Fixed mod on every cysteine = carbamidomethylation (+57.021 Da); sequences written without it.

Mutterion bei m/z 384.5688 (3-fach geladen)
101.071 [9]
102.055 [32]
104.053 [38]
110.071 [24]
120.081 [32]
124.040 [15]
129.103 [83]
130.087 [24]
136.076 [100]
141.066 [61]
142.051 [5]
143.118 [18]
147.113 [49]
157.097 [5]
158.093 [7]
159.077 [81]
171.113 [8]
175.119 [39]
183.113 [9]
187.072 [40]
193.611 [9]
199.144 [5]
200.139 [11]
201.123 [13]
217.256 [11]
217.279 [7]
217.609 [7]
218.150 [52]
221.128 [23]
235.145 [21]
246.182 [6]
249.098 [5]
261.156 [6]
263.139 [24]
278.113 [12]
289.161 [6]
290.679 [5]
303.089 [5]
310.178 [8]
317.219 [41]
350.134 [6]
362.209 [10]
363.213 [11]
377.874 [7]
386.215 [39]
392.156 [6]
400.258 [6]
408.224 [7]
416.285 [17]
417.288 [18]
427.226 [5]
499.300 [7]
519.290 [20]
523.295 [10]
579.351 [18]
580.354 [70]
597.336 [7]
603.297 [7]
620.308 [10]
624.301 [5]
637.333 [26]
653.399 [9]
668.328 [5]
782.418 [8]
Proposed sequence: LKKPADIPNR
Conf.: 90%
Mods: none; Calculated monoisotopic mass: 1150.6822 Da; Intensity explained: 10%; Backbone bonds with an ion: 5 of 9; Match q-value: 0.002; Protein: E3 ubiquitin-protein ligase NEDD4-like (NEDD4L, Q96PU5); Protein positions: 608-617; Neutral mass: 1150.685 Da; Order not fixed by the main ion series: L1-K3, P4-D6
Fragment assignments: 158.093 y1-NH3; 175.119 y1; 193.611 y3(2+); 289.161 y2; 386.215 y3; 499.300 y4; 653.399 b6; 782.418 y7
Further peaks fit a co-eluting peptide: GEYVVAK (2+, m/z 383.21): 147.113 y1; 187.072 b2; 218.150 y2; 317.219 y3; 350.134 b3; 416.285 y4; 579.351 y5

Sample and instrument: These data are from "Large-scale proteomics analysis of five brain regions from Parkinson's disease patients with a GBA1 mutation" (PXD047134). The specimen is from Homo sapiens. Conditions of this sample: material: brain tissue; clinical group: idiopathic Parkinson's disease. The digest was prepared with trypsin. Recorded with HCD fragmentation (instrument: Q Exactive HF).